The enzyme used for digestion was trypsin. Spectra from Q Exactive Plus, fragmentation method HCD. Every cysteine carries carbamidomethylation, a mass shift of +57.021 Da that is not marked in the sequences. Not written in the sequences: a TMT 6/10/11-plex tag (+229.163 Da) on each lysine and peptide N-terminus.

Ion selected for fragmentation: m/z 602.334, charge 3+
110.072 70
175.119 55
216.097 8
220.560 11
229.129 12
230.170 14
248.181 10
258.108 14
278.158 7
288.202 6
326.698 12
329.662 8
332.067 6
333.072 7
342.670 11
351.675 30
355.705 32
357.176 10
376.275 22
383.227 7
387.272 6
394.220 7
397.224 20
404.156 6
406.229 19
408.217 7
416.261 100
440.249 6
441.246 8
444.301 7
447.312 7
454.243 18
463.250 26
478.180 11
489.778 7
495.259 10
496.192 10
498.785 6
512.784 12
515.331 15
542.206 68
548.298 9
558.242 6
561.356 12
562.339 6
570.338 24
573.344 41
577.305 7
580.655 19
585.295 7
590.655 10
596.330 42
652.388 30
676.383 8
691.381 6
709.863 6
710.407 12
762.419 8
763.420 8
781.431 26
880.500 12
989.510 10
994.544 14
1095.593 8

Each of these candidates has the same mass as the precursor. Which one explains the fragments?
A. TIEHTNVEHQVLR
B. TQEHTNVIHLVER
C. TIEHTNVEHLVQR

A - TIEHTNVEHQVLR. b and y ions matched: 20 for A, 1 for B and 17 for C.

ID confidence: 99%
Peak identities:
110.072,immonium H
175.119,y1
596.330,parent-H2O³⁺
573.344,b3
355.705,b4²⁺
652.388,y5
463.250,b6²⁺
781.431,y6
397.224,b5-H2O²⁺
406.229,b5²⁺
454.243,b6-H2O²⁺
515.331,y4
994.544,y8
230.170,intact tag
710.407,b4
512.784,b7²⁺
880.500,y7
326.698,y5²⁺
548.298,y9²⁺
763.420,y6-H2O
1095.593,y9
216.097,int TN
444.301,b2
577.305,b8²⁺
709.863,b10²⁺
387.272,y3
288.202,y2